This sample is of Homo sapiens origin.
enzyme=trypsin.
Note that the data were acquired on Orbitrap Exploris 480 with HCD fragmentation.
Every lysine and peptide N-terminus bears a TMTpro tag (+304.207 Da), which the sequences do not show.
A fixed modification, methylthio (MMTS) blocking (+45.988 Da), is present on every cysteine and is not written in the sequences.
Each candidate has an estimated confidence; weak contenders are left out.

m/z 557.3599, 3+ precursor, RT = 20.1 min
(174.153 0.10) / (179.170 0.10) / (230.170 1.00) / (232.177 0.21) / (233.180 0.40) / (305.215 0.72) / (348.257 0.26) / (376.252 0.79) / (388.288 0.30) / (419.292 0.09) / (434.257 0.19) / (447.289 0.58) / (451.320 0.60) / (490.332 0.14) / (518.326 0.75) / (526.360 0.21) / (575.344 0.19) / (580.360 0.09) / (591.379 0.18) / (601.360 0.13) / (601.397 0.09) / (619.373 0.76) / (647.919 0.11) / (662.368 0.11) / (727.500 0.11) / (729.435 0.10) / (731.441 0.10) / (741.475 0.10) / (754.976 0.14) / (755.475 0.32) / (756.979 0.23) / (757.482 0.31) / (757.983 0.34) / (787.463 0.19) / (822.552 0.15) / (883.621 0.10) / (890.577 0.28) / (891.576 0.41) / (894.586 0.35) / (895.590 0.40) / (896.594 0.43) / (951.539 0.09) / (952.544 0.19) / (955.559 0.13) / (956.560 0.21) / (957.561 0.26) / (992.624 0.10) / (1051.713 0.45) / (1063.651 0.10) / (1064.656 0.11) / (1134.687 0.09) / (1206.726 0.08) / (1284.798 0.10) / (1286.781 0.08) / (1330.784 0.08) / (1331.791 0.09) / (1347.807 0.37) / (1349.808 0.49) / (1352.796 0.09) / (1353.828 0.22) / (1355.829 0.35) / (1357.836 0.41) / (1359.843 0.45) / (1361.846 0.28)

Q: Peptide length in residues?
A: Residues: 8.

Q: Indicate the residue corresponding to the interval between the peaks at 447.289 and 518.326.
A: Observed 71.037, residue mass 71.037, matched to alanine (A).

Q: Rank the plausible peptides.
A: AAATPAKK
Reliability: very strong

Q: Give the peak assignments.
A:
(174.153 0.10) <none> / (179.170 0.10) <none> / (230.170 1.00) <none> / (232.177 0.21) <none> / (233.180 0.40) <none> / (305.215 0.72) <whole tag> / (348.257 0.26) <a1> / (376.252 0.79) <b1> / (388.288 0.30) <none> / (419.292 0.09) <a2> / (434.257 0.19) <none> / (447.289 0.58) <b2> / (451.320 0.60) <y1> / (490.332 0.14) <a3> / (518.326 0.75) <b3> / (526.360 0.21) <y4++> / (575.344 0.19) <none> / (580.360 0.09) <none> / (591.379 0.18) <a4> / (601.360 0.13) <b4-H2O> / (601.397 0.09) <internal PAK> / (619.373 0.76) <b4> / (647.919 0.11) <y7++> / (662.368 0.11) <none> / (727.500 0.11) <none> / (729.435 0.10) <none> / (731.441 0.10) <none> / (741.475 0.10) <none> / (754.976 0.14) <none> / (755.475 0.32) <none> / (756.979 0.23) <none> / (757.482 0.31) <none> / (757.983 0.34) <none> / (787.463 0.19) <b6> / (822.552 0.15) <none> / (883.621 0.10) <y2> / (890.577 0.28) <none> / (891.576 0.41) <none> / (894.586 0.35) <none> / (895.590 0.40) <none> / (896.594 0.43) <none> / (951.539 0.09) <none> / (952.544 0.19) <none> / (955.559 0.13) <none> / (956.560 0.21) <none> / (957.561 0.26) <none> / (992.624 0.10) <none> / (1051.713 0.45) <y4> / (1063.651 0.10) <none> / (1064.656 0.11) <none> / (1134.687 0.09) <none> / (1206.726 0.08) <none> / (1284.798 0.10) <none> / (1286.781 0.08) <none> / (1330.784 0.08) <none> / (1331.791 0.09) <none> / (1347.807 0.37) <none> / (1349.808 0.49) <none> / (1352.796 0.09) <none> / (1353.828 0.22) <none> / (1355.829 0.35) <none> / (1357.836 0.41) <none> / (1359.843 0.45) <none> / (1361.846 0.28) <none>

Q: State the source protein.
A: Nucleolin (NCL, P19338), residues 89 to 96.